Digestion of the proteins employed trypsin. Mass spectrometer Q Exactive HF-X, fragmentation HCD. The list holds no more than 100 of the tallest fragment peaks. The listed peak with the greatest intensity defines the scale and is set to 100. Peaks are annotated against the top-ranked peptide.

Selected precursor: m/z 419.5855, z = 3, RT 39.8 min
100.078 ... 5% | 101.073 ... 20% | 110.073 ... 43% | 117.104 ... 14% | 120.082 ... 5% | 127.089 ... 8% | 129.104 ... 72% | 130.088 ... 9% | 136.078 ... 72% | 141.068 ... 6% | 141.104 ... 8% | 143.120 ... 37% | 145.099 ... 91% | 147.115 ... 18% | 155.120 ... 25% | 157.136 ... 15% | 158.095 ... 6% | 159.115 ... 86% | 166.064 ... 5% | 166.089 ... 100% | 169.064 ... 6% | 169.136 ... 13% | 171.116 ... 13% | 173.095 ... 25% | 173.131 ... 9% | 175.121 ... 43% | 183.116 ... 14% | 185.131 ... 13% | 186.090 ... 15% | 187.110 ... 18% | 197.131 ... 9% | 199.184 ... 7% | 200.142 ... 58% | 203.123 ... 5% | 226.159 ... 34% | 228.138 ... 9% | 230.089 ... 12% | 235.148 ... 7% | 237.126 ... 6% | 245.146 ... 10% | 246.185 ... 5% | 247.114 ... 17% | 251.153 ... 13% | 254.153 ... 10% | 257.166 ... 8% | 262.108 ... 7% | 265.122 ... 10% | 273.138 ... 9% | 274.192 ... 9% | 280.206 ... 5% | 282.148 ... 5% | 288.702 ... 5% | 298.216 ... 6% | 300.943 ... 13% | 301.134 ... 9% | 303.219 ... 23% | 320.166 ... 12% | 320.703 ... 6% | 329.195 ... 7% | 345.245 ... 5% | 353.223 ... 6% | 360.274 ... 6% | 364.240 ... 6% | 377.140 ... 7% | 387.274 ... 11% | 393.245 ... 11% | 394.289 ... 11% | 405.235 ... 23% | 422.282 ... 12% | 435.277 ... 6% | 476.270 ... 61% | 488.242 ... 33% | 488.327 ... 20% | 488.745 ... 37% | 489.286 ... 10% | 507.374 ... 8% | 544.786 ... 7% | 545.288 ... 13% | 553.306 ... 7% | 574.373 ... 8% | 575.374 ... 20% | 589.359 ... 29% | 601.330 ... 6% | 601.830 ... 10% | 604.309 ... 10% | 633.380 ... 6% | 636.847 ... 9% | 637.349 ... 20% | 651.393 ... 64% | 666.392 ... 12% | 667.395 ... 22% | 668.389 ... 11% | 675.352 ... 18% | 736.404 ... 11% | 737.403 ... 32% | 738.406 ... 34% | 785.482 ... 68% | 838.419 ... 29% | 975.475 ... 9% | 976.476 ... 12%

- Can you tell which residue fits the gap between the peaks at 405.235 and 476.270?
  The observed gap, 71.035, agrees with the residue mass of alanine (A), 71.037.

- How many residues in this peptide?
  The peptide has 11 residues.

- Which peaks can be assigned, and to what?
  [(175.12, "y1 +R"), (274.19, "y2 +V"), (405.24, "y3 +M"), (203.12, "y3^2"), (476.27, "y4 +A"), (589.36, "y5 +I"), (785.48, "y7 +PV"), (393.25, "y7^2"), (247.11, "b2 +VM(ox)"), (668.39, "b6"), (158.10, "y1-17"), (257.17, "y2-17"), (183.12, "b2-64")]

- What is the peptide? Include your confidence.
  * VM(ox)PKPVIAMVR | high
Likely interfering peptide: TANIALIHYADGEKR [z=4] - b2 173.10, y2 303.22, y4 489.29, y6 675.35, y7 838.42, y8 975.48